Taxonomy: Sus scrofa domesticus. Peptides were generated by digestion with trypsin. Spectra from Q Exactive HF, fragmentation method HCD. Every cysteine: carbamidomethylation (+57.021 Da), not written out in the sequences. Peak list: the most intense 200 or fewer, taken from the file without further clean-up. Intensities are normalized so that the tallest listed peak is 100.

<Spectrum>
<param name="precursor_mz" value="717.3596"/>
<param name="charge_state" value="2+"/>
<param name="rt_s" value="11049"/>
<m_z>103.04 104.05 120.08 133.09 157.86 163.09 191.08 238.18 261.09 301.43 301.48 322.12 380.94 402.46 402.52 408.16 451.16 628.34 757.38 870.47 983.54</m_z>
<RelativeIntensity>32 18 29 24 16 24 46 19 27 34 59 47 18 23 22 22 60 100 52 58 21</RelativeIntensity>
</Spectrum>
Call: (+43.01)-FMELLEPLNER
ID confidence: highly likely
Lower-ranked matches: none
Theoretical neutral mass: 1432.7021 Da
Mass error: +1.8 ppm
Bond coverage: 6 of 10
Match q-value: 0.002
Precursor neutral mass: 1432.705 Da
Peak labels:
m/z 628.34: y5
m/z 757.38: y6
m/z 870.47: y7
m/z 191.08: b1
m/z 322.12: b2
m/z 451.16: b3
m/z 163.09: a1
m/z 261.09: internal ME
m/z 104.05: imm M
m/z 120.08: imm F